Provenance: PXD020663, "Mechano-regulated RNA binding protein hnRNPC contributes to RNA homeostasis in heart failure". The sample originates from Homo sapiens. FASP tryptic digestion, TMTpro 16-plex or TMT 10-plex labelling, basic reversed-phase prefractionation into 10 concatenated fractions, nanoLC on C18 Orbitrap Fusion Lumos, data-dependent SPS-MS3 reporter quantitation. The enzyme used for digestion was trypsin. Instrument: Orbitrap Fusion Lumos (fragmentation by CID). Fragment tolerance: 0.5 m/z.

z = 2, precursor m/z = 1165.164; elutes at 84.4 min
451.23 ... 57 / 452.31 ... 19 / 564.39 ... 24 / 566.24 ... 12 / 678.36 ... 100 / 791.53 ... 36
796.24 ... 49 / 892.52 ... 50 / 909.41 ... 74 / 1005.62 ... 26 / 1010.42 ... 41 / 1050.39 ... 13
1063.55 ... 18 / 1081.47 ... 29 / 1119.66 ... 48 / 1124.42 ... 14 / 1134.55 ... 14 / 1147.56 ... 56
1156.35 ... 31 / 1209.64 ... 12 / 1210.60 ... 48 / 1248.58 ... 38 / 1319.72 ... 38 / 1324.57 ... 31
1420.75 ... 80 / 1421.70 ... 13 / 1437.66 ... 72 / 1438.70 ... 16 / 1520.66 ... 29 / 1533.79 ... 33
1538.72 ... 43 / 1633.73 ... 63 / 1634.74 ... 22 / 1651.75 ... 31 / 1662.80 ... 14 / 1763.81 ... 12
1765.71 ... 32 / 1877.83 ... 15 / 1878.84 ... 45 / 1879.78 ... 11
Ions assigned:
y1	451.23
y2	564.39
b2	566.24
y3	678.36
y4	791.53
b4	796.24
y5	892.52
b5	909.41
y6	1005.62
b6	1010.42
b7-H2O	1063.55
b7	1081.47
y7	1119.66
p-H2O^2+	1156.35
b8	1210.60
y8	1248.58
y9	1319.72
b9	1324.57
y10	1420.75
y10 isotope	1421.70
b10	1437.66
b10 isotope	1438.70
b11-H2O	1520.66
y11	1533.79
b11	1538.72
b12-H2O	1633.73
b12	1651.75
y12	1662.80
y13	1763.81
b13	1765.71
y14	1877.83
b14	1878.84
b14 isotope	1879.78
Potential peptides:
#1 (+304.21)-FNTEITAENLTINLK(+304.21) (confidence 99%)
Modifications: a TMTpro tag on the N-terminus and a TMTpro tag on K15
Elemental formula: C92[13C]14H175N21[15N]4O32
Explained intensity: 89%
Cleavages seen: 14 of 14
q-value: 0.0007
From protein: Titin (TTN, Q8WZ42)
Organism: Homo sapiens
Measured neutral mass: 2328.313 Da